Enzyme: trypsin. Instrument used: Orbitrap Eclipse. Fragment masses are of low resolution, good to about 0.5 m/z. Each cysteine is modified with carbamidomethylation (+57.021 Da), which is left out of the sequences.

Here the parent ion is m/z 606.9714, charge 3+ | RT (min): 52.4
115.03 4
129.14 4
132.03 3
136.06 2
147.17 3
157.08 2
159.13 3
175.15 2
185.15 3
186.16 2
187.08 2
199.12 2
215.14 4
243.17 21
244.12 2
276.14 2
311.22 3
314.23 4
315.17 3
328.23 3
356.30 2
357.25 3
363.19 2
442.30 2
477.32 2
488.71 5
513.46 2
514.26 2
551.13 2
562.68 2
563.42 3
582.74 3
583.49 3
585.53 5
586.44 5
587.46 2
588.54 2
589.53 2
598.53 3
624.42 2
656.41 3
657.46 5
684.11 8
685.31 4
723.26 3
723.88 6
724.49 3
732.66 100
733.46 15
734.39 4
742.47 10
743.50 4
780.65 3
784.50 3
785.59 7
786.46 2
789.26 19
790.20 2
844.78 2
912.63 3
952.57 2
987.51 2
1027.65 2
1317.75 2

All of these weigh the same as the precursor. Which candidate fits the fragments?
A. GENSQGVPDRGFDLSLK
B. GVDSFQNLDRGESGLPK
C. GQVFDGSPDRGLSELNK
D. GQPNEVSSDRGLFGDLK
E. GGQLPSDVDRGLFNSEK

Choice E, GGQLPSDVDRGLFNSEK. Number of matched b and y ions: 3 for A, 5 for B, 3 for C, 4 for D and 14 for E.

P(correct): 0.99
Assignments: b2 (115.03), y1-H2O (129.14), y1 (147.17), a3 (215.14), b3 (243.17), y2 (276.14), b4 (356.30), y3 (363.19), y4 (477.32), b12²⁺ (598.53), y5 (624.42), y12²⁺ (684.11), y13²⁺ (732.66), y14²⁺ (789.26)